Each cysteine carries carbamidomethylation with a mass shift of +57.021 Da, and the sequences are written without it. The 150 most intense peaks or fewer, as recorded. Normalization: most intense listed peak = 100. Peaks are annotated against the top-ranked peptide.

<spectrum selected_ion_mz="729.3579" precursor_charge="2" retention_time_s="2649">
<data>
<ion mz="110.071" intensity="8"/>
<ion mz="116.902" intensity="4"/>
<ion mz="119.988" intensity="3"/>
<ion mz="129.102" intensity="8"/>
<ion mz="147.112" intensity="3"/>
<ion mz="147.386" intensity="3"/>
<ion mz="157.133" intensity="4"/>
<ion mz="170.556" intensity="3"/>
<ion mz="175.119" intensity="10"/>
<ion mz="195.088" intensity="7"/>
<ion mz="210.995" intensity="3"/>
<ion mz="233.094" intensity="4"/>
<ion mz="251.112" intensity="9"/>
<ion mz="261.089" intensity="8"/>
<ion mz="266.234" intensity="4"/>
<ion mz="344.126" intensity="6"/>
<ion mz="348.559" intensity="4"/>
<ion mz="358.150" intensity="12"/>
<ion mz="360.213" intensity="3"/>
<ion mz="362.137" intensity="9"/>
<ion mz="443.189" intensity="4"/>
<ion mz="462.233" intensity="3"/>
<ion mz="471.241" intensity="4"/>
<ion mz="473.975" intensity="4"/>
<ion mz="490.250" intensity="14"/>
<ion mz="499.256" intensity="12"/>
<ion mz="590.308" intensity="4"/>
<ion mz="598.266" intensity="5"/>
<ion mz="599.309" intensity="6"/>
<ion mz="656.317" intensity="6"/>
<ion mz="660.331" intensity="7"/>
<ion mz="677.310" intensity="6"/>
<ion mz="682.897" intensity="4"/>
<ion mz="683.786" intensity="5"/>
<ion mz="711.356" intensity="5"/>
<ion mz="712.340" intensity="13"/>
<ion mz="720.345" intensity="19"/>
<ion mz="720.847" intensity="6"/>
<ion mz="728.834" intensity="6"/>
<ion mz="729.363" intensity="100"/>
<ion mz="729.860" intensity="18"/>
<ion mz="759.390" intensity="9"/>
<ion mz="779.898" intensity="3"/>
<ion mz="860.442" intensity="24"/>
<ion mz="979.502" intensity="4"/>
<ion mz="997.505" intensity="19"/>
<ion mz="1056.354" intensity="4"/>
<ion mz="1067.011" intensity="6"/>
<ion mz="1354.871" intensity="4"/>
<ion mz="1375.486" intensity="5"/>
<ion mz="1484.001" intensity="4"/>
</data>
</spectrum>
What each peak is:
ion	m/z
y1	175.119
y5	660.331
y6	759.390
y7	860.442
y8	997.505
y8++	499.256
y10++	599.309
b2	261.089
b3	362.137
b5	598.266
y8-H2O	979.502
y8-H2O++	490.250
y10-H2O++	590.308
b3-H2O	344.126
b4-H2O	443.189
a2	233.094
parent-H2O++	720.345
immonium H	110.071
parent-H2O++ isotope	720.847
Top candidate: METVHTVEEQVR
Confidence in the match: very high, 99%
Calculated mass: 1456.6980 Da
Intensity explained: 40%
Bond coverage: 7 of 11
Precursor neutral mass: 1456.701 Da

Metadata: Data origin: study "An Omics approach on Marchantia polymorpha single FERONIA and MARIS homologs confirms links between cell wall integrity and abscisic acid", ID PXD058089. The sample under study is from Marchantia polymorpha. Experimental condition: run type: fraction series; material: thallus with rhizoids; pooled conditions: Tak-1, Tak-2, Mpfer-1, Mpmri-1; extract: strong cation exchange fractionation; fraction: SCX fraction 8. Proteolysis was carried out with trypsin. Data were collected with HCD fragmentation on Q Exactive Plus.